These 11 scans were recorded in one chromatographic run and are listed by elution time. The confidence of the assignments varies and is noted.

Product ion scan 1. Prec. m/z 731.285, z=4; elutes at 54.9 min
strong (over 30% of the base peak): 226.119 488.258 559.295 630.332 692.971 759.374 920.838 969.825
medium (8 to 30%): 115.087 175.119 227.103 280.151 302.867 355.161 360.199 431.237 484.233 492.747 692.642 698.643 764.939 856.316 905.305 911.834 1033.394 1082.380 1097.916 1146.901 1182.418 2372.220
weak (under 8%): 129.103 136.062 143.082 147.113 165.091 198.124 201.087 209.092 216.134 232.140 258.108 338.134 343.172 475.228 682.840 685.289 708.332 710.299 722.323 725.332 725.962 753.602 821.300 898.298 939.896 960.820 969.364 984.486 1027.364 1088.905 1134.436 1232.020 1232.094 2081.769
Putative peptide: T(ph)TESGSDSES(ph)KPDQEAEPQEAAGAQGR
Estimated confidence: outside chance, 10%
Alternative assignments: T(ph)TESGSDS(ph)ESKPDQEAEPQEAAGAQGR, outside chance, 10%; T(ph)TES(ph)GSDSESKPDQEAEPQEAAGAQGR, outside chance, 10%; TTES(ph)GSDSES(ph)KPDQEAEPQEAAGAQGR, outside chance, 10%
The peaks do not settle the modification site.
Fragment annotation, assuming the first:
ion	m/z
y1	175.119
y2	232.140
y3	360.199
y4	431.237
y5	488.258
y6	559.295
y6(2+)	280.151
y7	630.332
y8	759.374
y10	984.486
y10(2+)	492.747
b16(2+)	905.305
b17(2+)	969.825
b19(2+)	1082.380
b20(2+)	1146.901
b21(2+)	1182.418
y3-NH3	343.172
y10-NH3(2+)	484.233
b16-H3PO4(2+)	856.316
b17-H3PO4(2+)	920.838
b17-H2O(2+)	960.820
b18-H3PO4(2+)	969.364
b19-H3PO4(2+)	1033.394
b20-H3PO4(2+)	1097.916
int(AA-CO)	115.087
int(AA)	143.082
int(PQ-CO)	198.124
int(EA)	201.087
int(EP-H2O)	209.092
int(PQ)	226.119
int(EP)	227.103
int(QE)	258.108
int(EPQ)	355.161

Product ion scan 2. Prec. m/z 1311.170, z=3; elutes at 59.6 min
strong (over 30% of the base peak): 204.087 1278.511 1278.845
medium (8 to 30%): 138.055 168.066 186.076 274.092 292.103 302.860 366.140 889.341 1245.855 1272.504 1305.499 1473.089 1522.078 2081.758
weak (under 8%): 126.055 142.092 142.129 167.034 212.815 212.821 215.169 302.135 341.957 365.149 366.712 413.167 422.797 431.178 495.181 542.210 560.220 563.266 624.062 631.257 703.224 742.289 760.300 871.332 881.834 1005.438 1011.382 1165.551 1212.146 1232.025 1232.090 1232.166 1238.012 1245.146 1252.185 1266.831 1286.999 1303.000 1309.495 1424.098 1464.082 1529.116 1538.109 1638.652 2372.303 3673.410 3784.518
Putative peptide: AETEEAEEPEEDGEEHVC(cam)VS(ph)ASKHS(ph)PTEDEESAK
Estimated confidence: uncertain, 45%
Alternative assignments: AETEEAEEPEEDGEEHVC(cam)VSAS(ph)KHS(ph)PTEDEESAK, uncertain, 45%
The peaks do not settle the modification site.
Fragment annotation, assuming the first:
ion	m/z
y5	563.266
y9	1005.438
y11	1309.495
y15(2+)	881.834
y17(2+)	1011.382
y22(2+)	1286.999
y26(2+)	1522.078
b3	302.135
b4	431.178
b5	560.220
b6	631.257
b7	760.300
b8	889.341
y22-H3PO4(2+)	1238.012
y26-H3PO4(2+)	1473.089
b4-H2O	413.167
b5-H2O	542.210
b7-H2O	742.289
b8-H2O	871.332
b23-H2O(2+)	1303.000
prec-H3PO4(3+)	1278.511
prec-NH3(3+)	1305.499
prec-H3PO4(3+) 13C	1278.845

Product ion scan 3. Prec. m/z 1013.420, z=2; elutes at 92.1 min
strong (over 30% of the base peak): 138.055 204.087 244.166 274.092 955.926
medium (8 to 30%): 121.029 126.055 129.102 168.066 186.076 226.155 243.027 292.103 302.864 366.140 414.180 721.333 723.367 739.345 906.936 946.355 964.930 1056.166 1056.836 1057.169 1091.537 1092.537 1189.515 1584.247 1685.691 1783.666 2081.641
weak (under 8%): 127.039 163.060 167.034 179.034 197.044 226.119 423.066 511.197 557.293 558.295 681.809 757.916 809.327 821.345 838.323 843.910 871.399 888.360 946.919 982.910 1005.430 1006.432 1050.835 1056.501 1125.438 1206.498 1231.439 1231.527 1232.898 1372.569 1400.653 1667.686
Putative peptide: MGPSSS(ph)PIPSPSPS(ph)PTDPK
Estimated confidence: favoured, 65%
Alternative assignments: MGPSS(ph)SPIPSPSPS(ph)PTDPK, outside chance, 15%; MGPS(ph)SSPIPSPSPS(ph)PTDPK, outside chance, 5%
The peaks do not settle the modification site.
Fragment annotation, assuming the first:
ion	m/z
y2	244.166
y5	557.293
y7	821.345
y9	1005.430
y11	1189.515
y1-H2O	129.102
y2-H2O	226.155
y7-H3PO4	723.367
y11-H3PO4	1091.537
b8-H3PO4	739.345
y9 13C	1006.432

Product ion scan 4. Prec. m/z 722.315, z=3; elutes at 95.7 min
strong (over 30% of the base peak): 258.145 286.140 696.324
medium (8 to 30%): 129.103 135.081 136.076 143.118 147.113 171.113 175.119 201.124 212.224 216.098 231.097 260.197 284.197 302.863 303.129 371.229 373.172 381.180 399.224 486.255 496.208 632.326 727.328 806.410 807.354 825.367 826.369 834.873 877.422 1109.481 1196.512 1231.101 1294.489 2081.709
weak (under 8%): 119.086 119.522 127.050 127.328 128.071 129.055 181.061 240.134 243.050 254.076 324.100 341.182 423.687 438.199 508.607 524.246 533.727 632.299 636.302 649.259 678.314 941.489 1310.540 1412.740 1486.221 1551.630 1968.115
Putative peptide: GDIISQSGLSNS(ph)TESLDSM(ox)K
Estimated confidence: favoured, 75%
Alternative assignments: GDIISQSGLSNST(ph)ESLDSM(ox)K, outside chance, 10%; GDIISQSGLS(ph)NSTESLDSM(ox)K, outside chance, 10%
The peaks do not settle the modification site.
Fragment annotation, assuming the first:
ion	m/z
y1	147.113
y3	381.180
y4	496.208
y6	696.324
y7	825.367
y11	1294.489
y14	1551.630
b3	286.140
b4	399.224
b5	486.255
y1-H2O	129.103
y6-CH4SO	632.326
y6-H2O	678.314
y7-H2O	807.354
y10-H3PO4	1109.481
y11-H3PO4	1196.512
y14-H3PO4(2+)	727.328
y16-H3PO4(2+)	834.873
a3	258.145
a4	371.229
int(GL-CO)	143.118
int(GL)	171.113
int(IS)	201.124
int(SQ)	216.098
int(TE)	231.097
int(SQS)	303.129

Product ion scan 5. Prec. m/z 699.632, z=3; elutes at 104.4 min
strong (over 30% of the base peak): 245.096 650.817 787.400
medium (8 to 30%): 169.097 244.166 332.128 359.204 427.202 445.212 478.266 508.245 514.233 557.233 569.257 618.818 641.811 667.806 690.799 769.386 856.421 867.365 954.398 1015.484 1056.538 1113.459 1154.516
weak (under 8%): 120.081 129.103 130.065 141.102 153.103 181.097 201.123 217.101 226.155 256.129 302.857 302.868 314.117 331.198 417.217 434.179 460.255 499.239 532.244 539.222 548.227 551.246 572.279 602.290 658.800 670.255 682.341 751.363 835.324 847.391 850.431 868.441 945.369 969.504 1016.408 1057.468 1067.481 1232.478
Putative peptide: TSSES(ph)IISVPASSTSGS(ph)PSR
Estimated confidence: outside chance, 25%
Alternative assignments: TS(ph)SESIISVPASSTSGS(ph)PSR, outside chance, 15%; T(ph)SSESIISVPASSTSGS(ph)PSR, outside chance, 10%; TSS(ph)ESIISVPASSTSGS(ph)PSR, outside chance, 10%
The peaks do not settle the modification site.
Fragment annotation, assuming the first:
ion	m/z
y3	359.204
y6	670.255
y9	945.369
y10	1016.408
y11	1113.459
y11(2+)	557.233
y6-H3PO4	572.279
y9-H3PO4	847.391
y11-H3PO4	1015.484
y11-H3PO4(2+)	508.245
y11-H2O(2+)	548.227

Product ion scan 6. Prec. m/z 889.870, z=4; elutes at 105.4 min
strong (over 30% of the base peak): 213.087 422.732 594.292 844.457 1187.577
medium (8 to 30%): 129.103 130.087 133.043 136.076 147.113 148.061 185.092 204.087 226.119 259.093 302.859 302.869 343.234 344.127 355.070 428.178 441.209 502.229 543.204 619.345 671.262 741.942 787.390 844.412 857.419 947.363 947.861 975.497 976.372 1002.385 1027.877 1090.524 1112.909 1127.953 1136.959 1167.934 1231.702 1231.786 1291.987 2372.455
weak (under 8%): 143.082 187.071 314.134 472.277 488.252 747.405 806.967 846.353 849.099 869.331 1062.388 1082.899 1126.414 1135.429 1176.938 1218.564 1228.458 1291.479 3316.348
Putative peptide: GAPSQDDESGGIEDS(ph)PDRGAC(cam)STPDMPQFEPVK
Estimated confidence: favoured, 70%
Alternative assignments: GAPSQDDES(ph)GGIEDSPDRGAC(cam)STPDMPQFEPVK, outside chance, 10%
The peaks do not settle the modification site.
Fragment annotation, assuming the first:
ion	m/z
y1	147.113
y3	343.234
y4	472.277
y5	619.345
y6	747.405
y7	844.457
y7(2+)	422.732
y8	975.497
y8(2+)	488.252
y9	1090.524
y10	1187.577
y10(2+)	594.292
b3	226.119
b5	441.209
b7	671.262
b18(2+)	947.363
b25(2+)	1291.479
y1-H2O	129.103
y1-NH3	130.087
b9-H2O	869.331
b20-H2O(2+)	1002.385
b21-NH3(2+)	1082.899
b22-NH3(2+)	1126.414
b23-NH3(2+)	1176.938
int(PS)	185.092
int(PD)	213.087
int(TPD)	314.134
int(PDM)	344.127
int(PSQD)	428.178
int(PQFE)	502.229
int(PSQDD)	543.204
imm(C(cam))	133.043
b18(2+) 13C	947.861
b25(2+) 13C	1291.987

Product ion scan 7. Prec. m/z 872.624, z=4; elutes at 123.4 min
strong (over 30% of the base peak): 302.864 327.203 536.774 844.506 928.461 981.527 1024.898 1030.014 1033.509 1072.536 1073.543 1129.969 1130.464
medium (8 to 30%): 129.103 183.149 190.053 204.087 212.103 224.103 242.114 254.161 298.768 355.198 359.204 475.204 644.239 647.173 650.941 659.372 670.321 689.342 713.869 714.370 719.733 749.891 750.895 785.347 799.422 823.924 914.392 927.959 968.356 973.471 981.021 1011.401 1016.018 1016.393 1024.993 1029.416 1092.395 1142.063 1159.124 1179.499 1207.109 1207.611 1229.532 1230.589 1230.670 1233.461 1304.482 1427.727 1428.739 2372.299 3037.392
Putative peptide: HSAESSTSEDNSPEHPY(ph)LPLVTDEDSWYSK
Estimated confidence: uncertain, 55%
Alternative assignments: HS(ph)AESSTSEDNSPEHPYLPLVTDEDSWYSK, outside chance, 25%
The peaks do not settle the modification site.
Fragment annotation, assuming the first:
ion	m/z
y5	670.321
y6	785.347
y7	914.392
y8	1029.416
y9	1130.464
y10	1229.532
b17(2+)	968.356
b18(2+)	1024.898
b20(2+)	1129.969
b21(2+)	1179.499
y1-H2O	129.103
y8-H2O	1011.401
b4-H2O(2+)	204.087
b18-NH3(2+)	1016.393

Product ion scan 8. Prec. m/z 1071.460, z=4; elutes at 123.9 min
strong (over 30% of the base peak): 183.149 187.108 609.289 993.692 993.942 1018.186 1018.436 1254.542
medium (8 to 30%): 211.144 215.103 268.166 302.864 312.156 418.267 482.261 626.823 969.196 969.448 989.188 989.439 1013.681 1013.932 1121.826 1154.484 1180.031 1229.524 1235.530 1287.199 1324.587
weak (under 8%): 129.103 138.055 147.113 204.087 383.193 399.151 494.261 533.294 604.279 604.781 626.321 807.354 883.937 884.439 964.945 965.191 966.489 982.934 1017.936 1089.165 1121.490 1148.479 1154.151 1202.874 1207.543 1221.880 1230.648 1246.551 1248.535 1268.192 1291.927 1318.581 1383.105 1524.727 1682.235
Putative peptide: DVPLGPEDPKEEDGS(ph)FDYSDEDNKPLQGSQTS(ph)LDGTIK
Estimated confidence: outside chance, 20%
Alternative assignments: DVPLGPEDPKEEDGSFDYS(ph)DEDNKPLQGSQTS(ph)LDGTIK, outside chance, 20%; DVPLGPEDPKEEDGS(ph)FDYSDEDNKPLQGSQT(ph)SLDGTIK, outside chance, 10%; DVPLGPEDPKEEDGSFDYS(ph)DEDNKPLQGSQT(ph)SLDGTIK, outside chance, 10%
The peaks do not settle the modification site.
Fragment annotation, assuming the first:
ion	m/z
y1	147.113
y4	418.267
y5	533.294
y14	1524.727
y16(2+)	883.937
y30(3+)	1154.151
y36(4+)	1017.936
b2	215.103
b3	312.156
b5	482.261
y1-H2O	129.103
y21-NH3(2+)	1180.031
a2	187.108
y16(2+) 13C	884.439
y30(3+) 13C	1154.484

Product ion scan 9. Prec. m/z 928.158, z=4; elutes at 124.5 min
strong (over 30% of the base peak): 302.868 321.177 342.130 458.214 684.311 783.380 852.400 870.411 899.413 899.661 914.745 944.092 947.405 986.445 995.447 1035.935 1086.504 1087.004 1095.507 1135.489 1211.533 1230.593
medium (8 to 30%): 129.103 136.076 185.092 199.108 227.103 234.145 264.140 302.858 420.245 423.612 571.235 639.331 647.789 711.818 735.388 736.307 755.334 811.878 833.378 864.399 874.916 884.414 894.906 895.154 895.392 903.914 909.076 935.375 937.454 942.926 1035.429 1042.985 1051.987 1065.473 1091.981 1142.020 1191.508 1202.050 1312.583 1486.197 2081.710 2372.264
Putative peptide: DRWPEVSPEDTQSLSLS(ph)EES(ph)PSKETSLDVSSK
Estimated confidence: probable, 85%
Alternative assignments: DRWPEVSPEDTQSLSLSEES(ph)PS(ph)KETSLDVSSK, outside chance, 5%
The peaks do not settle the modification site.
Modified residues: phosphorylation on S17 and phosphorylation on S20
Intensity explained: 61%
Cleavages seen: 16 of 31
Fragment annotation, assuming the first:
ion	m/z
y2	234.145
y3	321.177
y4	420.245
y7	735.388
y12(2+)	639.331
y16(2+)	935.375
y18(2+)	1035.429
y19(2+)	1091.981
y20(2+)	1135.489
y25(3+)	947.405
b3	458.214
b5	684.311
b6	783.380
b7	870.411
b10	1211.533
b11	1312.583
b15(2+)	864.399
y1-H2O	129.103
y17-H3PO4(2+)	942.926
y18-H3PO4(2+)	986.445
y19-H3PO4(2+)	1042.985
y20-H3PO4(2+)	1086.504
b7-H2O	852.400
b11-H2O(2+)	647.789
b12-H2O(2+)	711.818
b13-H2O(2+)	755.334
b14-H2O(2+)	811.878
int(SP)	185.092
int(PE-CO)	199.108
int(PE)	227.103
int(PED)	342.130
int(PEDTQ)	571.235
y18(2+) 13C	1035.935
y20-H3PO4(2+) 13C	1087.004

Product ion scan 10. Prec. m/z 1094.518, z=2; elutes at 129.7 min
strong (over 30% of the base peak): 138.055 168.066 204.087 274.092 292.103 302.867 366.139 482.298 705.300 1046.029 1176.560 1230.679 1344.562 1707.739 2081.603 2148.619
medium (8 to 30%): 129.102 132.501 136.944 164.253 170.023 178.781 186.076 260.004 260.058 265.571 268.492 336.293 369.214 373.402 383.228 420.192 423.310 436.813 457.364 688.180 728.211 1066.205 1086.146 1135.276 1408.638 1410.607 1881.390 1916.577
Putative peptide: LPTAVSLYS(ph)PTDEQSIMQK
Estimated confidence: uncertain, 50%
Alternative assignments: LPTAVS(ph)LYSPTDEQSIMQK, outside chance, 5%
The peaks do not settle the modification site.
Fragment annotation, assuming the first:
ion	m/z
y10	1176.560
b4	383.228
b5	482.298
y1-H2O	129.102
y12-H3PO4	1408.638

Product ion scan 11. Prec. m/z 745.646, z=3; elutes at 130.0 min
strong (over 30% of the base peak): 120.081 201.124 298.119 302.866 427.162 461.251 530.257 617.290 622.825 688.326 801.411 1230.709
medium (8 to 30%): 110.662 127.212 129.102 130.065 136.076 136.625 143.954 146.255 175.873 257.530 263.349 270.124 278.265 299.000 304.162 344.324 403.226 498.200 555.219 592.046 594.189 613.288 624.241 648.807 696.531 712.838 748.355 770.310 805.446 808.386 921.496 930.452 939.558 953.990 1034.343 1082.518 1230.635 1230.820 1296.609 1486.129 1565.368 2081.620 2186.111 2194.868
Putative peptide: (pyro)-QWEAGSAGAAS(ph)PEELASPEER
Estimated confidence: secure, 99%
Modified residues: cyclisation to pyroglutamate on the N-terminus and phosphorylation on S11
Intensity explained: 46%
Cleavages seen: 11 of 20
Fragment annotation:
ion	m/z
y2	304.162
y4	530.257
y5	617.290
y6	688.326
y7	801.411
y8	930.452
b2	298.119
b3	427.162
b4	498.200
b5	555.219
b8	770.310
y11-H3PO4(2+)	613.288
y12-H3PO4	1296.609
y12-H3PO4(2+)	648.807
y14-H3PO4(2+)	712.838
y15-H3PO4(2+)	748.355
b6-H2O	624.241
a2	270.124

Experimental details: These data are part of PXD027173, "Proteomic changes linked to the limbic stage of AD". Sample origin: Homo sapiens. Recorded for this sample: material: brain tissue, entorhinal cortex; clinical group: Alzheimer's disease (Braak stage III-IV); extract: Fe(III)-IMAC phosphopeptide enrichment. Peptides were produced with trypsin as the protease. Recorded with HCD fragmentation (instrument: Q Exactive HF).